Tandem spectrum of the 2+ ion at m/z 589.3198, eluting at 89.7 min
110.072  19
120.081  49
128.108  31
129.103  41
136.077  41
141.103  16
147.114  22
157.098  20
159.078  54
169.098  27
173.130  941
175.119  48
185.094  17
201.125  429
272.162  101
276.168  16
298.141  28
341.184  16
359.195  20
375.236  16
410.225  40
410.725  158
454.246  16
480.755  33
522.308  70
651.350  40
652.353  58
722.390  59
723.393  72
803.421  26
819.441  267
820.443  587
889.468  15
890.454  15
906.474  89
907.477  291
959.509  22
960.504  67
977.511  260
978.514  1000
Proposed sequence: TVASPAEFVTR
Match probability: 0.99
Modifications: none; Theoretical neutral mass: 1176.6139 Da; Bonds covered: 9 of 10; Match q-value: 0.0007; Precursor neutral mass: 1176.625 Da; Termini: one end was not made by the enzyme
Peaks accounted for: a2+ (173.130); b2+ (201.125); y7+ (819.441); y9+ (977.511); b3+ (272.162); y8+ (906.474); y4+ (522.308); y6+ (722.390); int(AS) (159.078); immonium F (120.081); y1+ (175.119); y7++ (410.225); y5+ (651.350); int(PAE) (298.141); int(PA) (169.098); y9-H2O+ (959.509); b4+ (359.195); int(SP-CO) (157.098); int(SP) (185.094); int(PA-CO) (141.103); b4-H2O+ (341.184); y2+ (276.168); y3+ (375.236)

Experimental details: This one is from Homo sapiens. The sample: material: RNA pull-down eluate; treatment: bait: biotinylated sense HILPS RNA. The digest was prepared with trypsin. Mass spectrometer Q Exactive, fragmentation HCD.